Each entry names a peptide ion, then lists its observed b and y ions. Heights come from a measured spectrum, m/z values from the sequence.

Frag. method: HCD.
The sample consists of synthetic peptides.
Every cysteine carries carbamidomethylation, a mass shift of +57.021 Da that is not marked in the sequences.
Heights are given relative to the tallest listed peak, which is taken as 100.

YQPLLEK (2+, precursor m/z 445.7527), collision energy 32
147.113 14 y1
276.155 17 y2
292.129 21 b2
300.192 6 y5^2
389.239 30 y3
502.324 11 y4
599.376 100 y5

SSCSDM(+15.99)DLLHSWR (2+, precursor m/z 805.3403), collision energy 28
175.071 6 b2
175.119 26 y1
335.102 6 b3
361.198 29 y2
448.230 94 y3
537.161 5 b5
537.263 12 y8^2
585.289 100 y4
638.293 19 y10^2
698.373 50 y5
718.308 71 y11^2
761.824 28 y12^2
799.223 17 b7
811.457 34 y6
912.307 6 b8
926.484 25 y7
1025.391 12 b9
1073.520 24 y8
1162.450 33 b10
1188.547 11 y9
1275.579 26 y10

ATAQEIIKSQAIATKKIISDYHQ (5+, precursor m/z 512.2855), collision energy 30
147.076 43 y1
173.092 86 b2
244.129 7 b3
284.135 32 y2
325.132 1 y5^2
372.188 4 b4
411.559 2 y10^3
435.238 10 y11^3
447.199 52 y3
472.933 6 y12^3
496.612 2 y13^3
501.230 5 b5
502.264 15 y8^2
535.796 4 b10^2
539.298 1 y14^3
562.226 10 y4
566.311 15 y9^2
568.309 9 y15^3
571.314 7 b11^2
599.359 4 b17^3
611.007 28 y16^3
614.314 6 b6
616.835 19 y10^2
648.702 41 y17^3
649.258 46 y5
652.354 68 y11^2
686.397 35 y18^3
708.896 20 y12^2
727.398 4 b7
729.411 100 y19^3
744.414 20 y13^2
762.342 32 y6
772.097 16 y20^3
795.776 4 y21^3
808.444 5 y14^2
851.960 28 y15^2
875.426 26 y7
916.007 14 y16^2
942.525 2 b9
972.549 7 y17^2
1003.521 14 y8
1131.616 2 y9
1157.642 2 y20^2
1232.663 2 y10
1303.700 1 y11

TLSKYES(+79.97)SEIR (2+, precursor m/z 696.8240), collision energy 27
175.119 24 y1
215.139 34 b2
288.203 50 y2
302.171 13 b3
417.246 8 y3
430.266 10 b4
504.278 24 y4
546.242 30 y8^2
589.758 100 y9^2
593.329 22 b5
646.300 15 y10^2
671.276 17 y5
722.372 11 b6
800.319 11 y6
889.370 7 b7
963.382 48 y7
1091.477 8 y8
1105.445 10 b9
1178.509 44 y9
1218.529 6 b10

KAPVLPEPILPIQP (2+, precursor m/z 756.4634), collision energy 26
116.071 25 y1
200.139 2 b2
244.129 17 y2
357.213 1 y3
396.261 5 b4
416.750 3 b8^2
454.266 44 y4
473.292 2 b9^2
509.345 23 b5
529.834 9 b10^2
567.350 5 y5
578.360 23 b11^2
606.397 4 b6
634.902 8 b12^2
698.932 26 b13^2
735.440 10 b7
777.487 3 y7
945.577 15 b9
1003.582 6 y9
1058.661 100 b10
1155.714 1 b11
1268.798 26 b12
1396.856 7 b13

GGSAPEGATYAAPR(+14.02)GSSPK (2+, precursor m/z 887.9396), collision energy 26
273.119 3 b4
499.215 2 b6
627.273 3 b8
638.836 6 y13^2
742.421 15 y7
751.884 100 y15^2
787.402 14 y16^2
813.458 7 y8
830.918 3 y17^2
884.495 12 y9
1033.458 3 b12
1047.558 11 y10
1148.606 16 y11
1219.643 3 y12
1276.664 9 y13
1405.707 3 y14
1502.760 16 y15
1531.714 2 b17

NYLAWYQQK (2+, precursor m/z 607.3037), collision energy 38
147.113 60 y1
275.171 54 y2
278.114 100 b2
391.198 95 b3
403.230 25 y3
566.293 98 y4
752.373 48 y5
823.410 64 y6
936.494 28 y7

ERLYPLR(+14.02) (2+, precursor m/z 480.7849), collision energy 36
189.135 100 y1
281.653 2 b4^2
286.151 18 b2
302.219 5 y2
330.179 6 b5^2
399.271 65 y3
416.264 67 y6^2
562.298 59 b4
659.351 5 b5
675.419 55 y5
772.435 25 b6

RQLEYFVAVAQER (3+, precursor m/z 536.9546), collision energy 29
175.119 7 y1
252.132 2 y4^2
301.666 6 y5^2
304.162 5 y2
337.185 2 y6^2
345.682 4 b5^2
386.719 2 y7^2
398.251 2 b3
419.216 10 b6^2
432.220 20 y3
468.751 12 b7^2
503.257 79 y4
504.269 20 b8^2
527.294 20 b4
602.326 63 y5
673.363 100 y6
690.357 62 b5
772.431 22 y7
837.425 87 b6
919.500 3 y8
936.494 23 b7
1007.531 21 b8
1106.599 1 b9

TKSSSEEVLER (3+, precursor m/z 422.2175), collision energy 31
175.119 33 y1
209.126 6 y3^2
230.150 8 b2
258.661 4 y4^2
304.162 35 y2
310.648 2 b6^2
317.182 3 b3
375.169 1 b7^2
404.214 4 b4
417.246 100 y3
491.246 6 b5
516.314 50 y4
582.299 2 y10^2
620.289 12 b6
645.357 25 y5
749.331 19 b7
774.399 1 y6
848.400 3 b8

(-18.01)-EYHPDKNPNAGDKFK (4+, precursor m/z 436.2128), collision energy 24
147.113 5 y1
211.642 4 y3^2
275.103 1 b2
292.824 12 y8^3
294.181 5 y2
297.666 4 y5^2
330.838 3 y9^3
333.184 6 y6^2
359.830 6 b9^3
373.537 5 y10^3
376.672 1 b6^2
390.206 3 y7^2
412.162 43 b3
422.276 4 y3
433.693 15 b7^2
438.732 70 y8^2
444.230 100 y12^3
482.220 3 b8^2
489.916 10 y13^3
495.754 10 y9^2
532.579 3 b14^3
539.241 17 b9^2
559.801 2 y10^2
574.760 2 b10^2
594.325 16 y5
617.315 4 y11^2
624.241 9 b5
660.784 4 b12^2
665.362 10 y6
665.841 2 y12^2
724.831 1 b13^2
752.336 18 b6
779.405 3 y7
866.379 3 b7

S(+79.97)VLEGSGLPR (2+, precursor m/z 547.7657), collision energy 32
175.119 5 y1
267.074 14 b2
272.172 16 y2
380.158 8 b3
385.256 3 y3
414.732 5 y8^2
442.277 13 y4
529.309 12 y5
586.331 90 y6
715.373 100 y7
828.457 41 y8
927.526 2 y9

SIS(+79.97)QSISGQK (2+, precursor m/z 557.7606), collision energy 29
147.113 28 y1
201.123 52 b2
275.171 5 y2
332.193 22 y3
368.122 9 b3
419.225 63 y4
532.309 24 y5
583.212 3 b5
619.341 73 y6
747.400 25 y7
914.398 100 y8